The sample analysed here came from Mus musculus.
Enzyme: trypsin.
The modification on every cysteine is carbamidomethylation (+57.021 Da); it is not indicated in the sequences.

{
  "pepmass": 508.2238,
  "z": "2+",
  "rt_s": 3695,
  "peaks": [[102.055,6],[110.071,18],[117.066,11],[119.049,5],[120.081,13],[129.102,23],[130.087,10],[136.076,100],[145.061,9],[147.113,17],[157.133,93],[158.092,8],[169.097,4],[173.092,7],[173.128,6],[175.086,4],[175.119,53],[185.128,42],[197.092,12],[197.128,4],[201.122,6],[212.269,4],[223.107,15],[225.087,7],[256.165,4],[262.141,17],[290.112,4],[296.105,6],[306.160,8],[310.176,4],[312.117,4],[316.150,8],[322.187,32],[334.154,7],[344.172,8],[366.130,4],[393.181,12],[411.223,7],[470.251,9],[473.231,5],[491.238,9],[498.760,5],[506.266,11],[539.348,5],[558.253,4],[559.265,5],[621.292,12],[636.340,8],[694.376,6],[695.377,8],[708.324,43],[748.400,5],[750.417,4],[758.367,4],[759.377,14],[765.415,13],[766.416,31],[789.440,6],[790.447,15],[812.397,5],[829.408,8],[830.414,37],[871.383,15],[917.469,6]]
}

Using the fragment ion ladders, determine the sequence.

Neutral mass 1014.433 Da (precursor m/z 508.2238, 2+).

The y-ion series, read from the C-terminus, with a start of 19.018 (water plus a proton):
y1 147.113: +128.095 = K
y2 262.141: +115.028 = D
y3 393.181: +131.040 = M
y4 506.266: +113.085 = L/I
y5 621.292: +115.026 = D
y6 708.324: +87.032 = S
y7 871.383: +163.059 = Y
Going from the last y ion to the whole peptide (MH+): 144.06 = perhaps G + S (order unknown)

Partial sequence: [144.06 Da]YSDLMDK. Each L may be isoleucine.

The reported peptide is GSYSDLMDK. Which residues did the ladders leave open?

Gap 144.06 -> GS (144.053)
The peptide's calculated mass is 1014.433 Da.

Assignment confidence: confident
Identified fragments: a2 (117.066); y1-H2O (129.102); y1-NH3 (130.087); immonium Y (136.076); b2 (145.061); y1 (147.113); y2 (262.141); b3-H2O (290.112); int(SDL) (316.150); int(YSD) (366.130); y3 (393.181); y4 (506.266); y5 (621.292); y6 (708.324); y7 (871.383)